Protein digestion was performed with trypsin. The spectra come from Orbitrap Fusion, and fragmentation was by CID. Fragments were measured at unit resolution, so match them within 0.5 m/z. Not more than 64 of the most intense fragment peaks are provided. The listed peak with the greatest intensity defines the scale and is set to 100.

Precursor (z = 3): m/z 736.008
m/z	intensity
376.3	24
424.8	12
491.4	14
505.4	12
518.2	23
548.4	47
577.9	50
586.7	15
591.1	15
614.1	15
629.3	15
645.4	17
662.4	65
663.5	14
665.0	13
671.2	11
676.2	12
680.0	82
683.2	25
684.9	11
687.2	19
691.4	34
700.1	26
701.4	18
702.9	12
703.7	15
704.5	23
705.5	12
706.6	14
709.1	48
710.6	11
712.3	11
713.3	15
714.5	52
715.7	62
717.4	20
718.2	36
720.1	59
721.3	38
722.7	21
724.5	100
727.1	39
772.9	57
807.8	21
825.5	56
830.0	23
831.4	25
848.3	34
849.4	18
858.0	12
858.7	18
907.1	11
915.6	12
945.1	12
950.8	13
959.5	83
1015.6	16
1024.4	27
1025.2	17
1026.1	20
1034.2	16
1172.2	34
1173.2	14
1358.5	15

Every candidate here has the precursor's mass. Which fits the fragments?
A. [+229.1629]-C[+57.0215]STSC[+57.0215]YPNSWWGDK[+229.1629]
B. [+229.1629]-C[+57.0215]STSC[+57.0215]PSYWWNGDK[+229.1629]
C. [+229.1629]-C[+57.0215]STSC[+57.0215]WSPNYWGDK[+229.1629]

Choose B, [+229.1629]-C[+57.0215]STSC[+57.0215]PSYWWNGDK[+229.1629]. Number of matched b and y ions: 7 for A, 14 for B and 7 for C.

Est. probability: 99%
Fragment annotation:
376.3  y1
424.8  y5++
491.4  y2
505.4  b7++
548.4  y3
577.9  b8-H2O++
586.7  b8++
645.4  y4-NH3
662.4  y4
663.5  y4 M+1
680.0  b9++
691.4  y9++
772.9  b10++
825.5  b5
830.0  b11++
831.4  y5-NH3
848.3  y5
849.4  y5 M+1
858.7  b12++
907.1  b13-H2O++
1358.5  b9